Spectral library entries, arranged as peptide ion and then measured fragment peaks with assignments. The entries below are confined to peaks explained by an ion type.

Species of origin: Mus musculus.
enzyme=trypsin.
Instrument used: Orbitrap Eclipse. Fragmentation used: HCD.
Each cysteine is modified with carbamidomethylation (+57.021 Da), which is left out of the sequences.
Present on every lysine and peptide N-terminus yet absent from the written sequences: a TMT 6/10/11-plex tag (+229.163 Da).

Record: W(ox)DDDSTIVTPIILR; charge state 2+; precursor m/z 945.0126
Masse 158.092 Int. 5 y1-NH3 | Masse 175.119 Int. 38 y1 | Masse 183.149 Int. 14 PI-CO internal | Masse 199.108 Int. 5 TP internal | Masse 201.123 Int. 6 VT internal | Masse 211.144 Int. 19 PI internal | Masse 227.175 Int. 5 II internal | Masse 230.170 Int. 100 whole tag | Masse 271.176 Int. 5 y2-NH3 | Masse 288.203 Int. 5 y2
Masse 312.192 Int. 6 TPI internal | Masse 324.228 Int. 11 PII internal | Masse 384.260 Int. 5 y3-NH3 | Masse 432.244 Int. 7 b1 | Masse 547.271 Int. 18 b2 | Masse 594.398 Int. 6 y5-NH3 | Masse 611.424 Int. 14 y5 | Masse 662.298 Int. 15 b3 | Masse 777.325 Int. 20 b4 | Masse 811.541 Int. 6 y7
Masse 864.357 Int. 7 b5 | Masse 924.623 Int. 5 y8 | Masse 937.411 Int. 7 a6 | Masse 947.394 Int. 18 b6-H2O | Masse 965.405 Int. 25 b6 | Masse 1050.494 Int. 6 a7 | Masse 1060.479 Int. 8 b7-H2O | Masse 1078.489 Int. 22 b7 | Masse 1112.703 Int. 32 y10 | Masse 1177.557 Int. 10 b8
Masse 1227.730 Int. 21 y11 | Masse 1260.596 Int. 10 b9-H2O | Masse 1278.605 Int. 6 b9 | Masse 1342.758 Int. 14 y12 | Masse 1457.784 Int. 7 y13
Confidence: 0.90

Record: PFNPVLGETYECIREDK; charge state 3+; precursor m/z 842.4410
Masse 120.081 Int. 5 immonium F | Masse 136.076 Int. 14 immonium Y | Masse 230.170 Int. 100 whole tag | Masse 311.171 Int. 4 NPV internal | Masse 359.171 Int. 4 FNP internal | Masse 376.276 Int. 35 y1 | Masse 446.296 Int. 13 a2 | Masse 474.291 Int. 13 b2 | Masse 491.302 Int. 4 y2 | Masse 525.284 Int. 5 y6 2+
Masse 560.339 Int. 10 a3 | Masse 588.334 Int. 32 b3 | Masse 620.345 Int. 5 y3 | Masse 685.386 Int. 3 b4 | Masse 721.860 Int. 4 y9 2+ | Masse 756.460 Int. 4 a5 | Masse 759.419 Int. 5 y4-NH3 | Masse 784.454 Int. 12 b5 | Masse 871.434 Int. 4 y12 2+ | Masse 897.539 Int. 6 b6
Masse 954.560 Int. 3 b7 | Masse 969.494 Int. 8 y14 2+ | Masse 1049.558 Int. 3 y6 | Masse 1083.605 Int. 3 b8 | Masse 1442.712 Int. 5 y9 | Masse 1628.773 Int. 8 y11 | Masse 1741.855 Int. 6 y12 | Masse 1937.975 Int. 5 y14
Confidence: 0.99

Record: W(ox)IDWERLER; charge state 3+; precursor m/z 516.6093
Masse 112.087 Int. 9 immonium R-NH3 | Masse 158.092 Int. 8 y1-NH3 | Masse 159.092 Int. 64 immonium W | Masse 175.119 Int. 67 y1 | Masse 230.170 Int. 60 whole tag | Masse 287.177 Int. 20 y4 2+ | Masse 304.161 Int. 11 y2 | Masse 400.219 Int. 6 y3-NH3 | Masse 404.249 Int. 10 a1 | Masse 417.245 Int. 26 y3
Masse 432.244 Int. 65 b1 | Masse 436.225 Int. 5 y6-NH3 2+ | Masse 444.737 Int. 100 y6 2+ | Masse 472.230 Int. 6 WER internal | Masse 545.328 Int. 20 b2 | Masse 556.320 Int. 21 y4-NH3 | Masse 558.793 Int. 6 y8 2+ | Masse 566.293 Int. 7 b6 2+ | Masse 660.355 Int. 90 b3 | Masse 685.362 Int. 29 y5-NH3
Masse 846.432 Int. 10 b4 | Masse 871.440 Int. 17 y6-NH3 | Masse 986.466 Int. 19 y7-NH3 | Masse 1099.550 Int. 12 y8-NH3
Confidence: 0.90

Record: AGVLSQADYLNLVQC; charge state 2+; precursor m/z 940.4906
Masse 133.043 Int. 4 immonium C(cam) | Masse 136.076 Int. 43 immonium Y | Masse 179.048 Int. 13 y1 | Masse 183.113 Int. 6 LS-H2O internal | Masse 200.139 Int. 5 LN-CO internal | Masse 201.123 Int. 6 LS internal | Masse 216.098 Int. 7 SQ internal | Masse 228.134 Int. 21 LN internal | Masse 230.170 Int. 100 whole tag | Masse 273.212 Int. 8 a1
Masse 289.096 Int. 39 y2-H2O | Masse 290.080 Int. 22 y2-NH3 | Masse 301.207 Int. 8 b1 | Masse 307.107 Int. 10 y2 | Masse 350.134 Int. 5 ADY internal | Masse 358.228 Int. 15 b2 | Masse 402.161 Int. 5 SQAD internal | Masse 429.302 Int. 12 a3 | Masse 457.297 Int. 40 b3 | Masse 542.386 Int. 5 a4
Masse 570.381 Int. 42 b4 | Masse 639.402 Int. 5 b5-H2O | Masse 657.413 Int. 15 b5 | Masse 757.475 Int. 6 a6 | Masse 767.460 Int. 4 b6-H2O | Masse 785.471 Int. 17 b6 | Masse 856.507 Int. 8 b7 | Masse 971.534 Int. 88 b8 | Masse 1106.603 Int. 8 a9 | Masse 1134.598 Int. 24 b9
Masse 1247.680 Int. 9 b10 | Masse 1361.723 Int. 10 b11
Confidence: 0.99

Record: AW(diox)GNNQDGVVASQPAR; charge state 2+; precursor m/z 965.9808
Masse 141.102 Int. 12 PA-CO internal | Masse 158.092 Int. 14 y1-NH3 | Masse 169.097 Int. 15 PA internal | Masse 171.113 Int. 6 VA internal | Masse 175.119 Int. 40 y1 | Masse 216.098 Int. 6 SQ internal | Masse 229.129 Int. 16 y2-NH3 | Masse 230.170 Int. 100 whole tag | Masse 256.165 Int. 11 GVV internal | Masse 272.124 Int. 6 DGV internal
Masse 273.212 Int. 28 a1 | Masse 297.156 Int. 4 QPA internal | Masse 301.207 Int. 25 b1 | Masse 326.182 Int. 59 y3-NH3 | Masse 327.202 Int. 6 GVVA internal | Masse 343.209 Int. 36 y3 | Masse 454.240 Int. 7 y4-NH3 | Masse 471.267 Int. 5 y4 | Masse 491.281 Int. 16 a2 | Masse 519.276 Int. 22 b2
Masse 558.299 Int. 9 y5 | Masse 576.297 Int. 11 b3 | Masse 629.336 Int. 12 y6 | Masse 662.345 Int. 11 a4 | Masse 690.340 Int. 23 b4 | Masse 728.404 Int. 8 y7 | Masse 776.388 Int. 8 a5 | Masse 804.383 Int. 15 b5 | Masse 866.484 Int. 4 y9-H2O | Masse 884.493 Int. 78 y9
Masse 904.445 Int. 5 a6 | Masse 932.442 Int. 7 b6 | Masse 999.520 Int. 7 y10 | Masse 1030.441 Int. 11 b7-NH3 | Masse 1047.468 Int. 26 b7 | Masse 1087.462 Int. 9 b8-NH3 | Masse 1104.489 Int. 31 b8 | Masse 1175.563 Int. 14 a9 | Masse 1203.557 Int. 13 b9 | Masse 1613.726 Int. 10 y15-NH3
Confidence: 0.90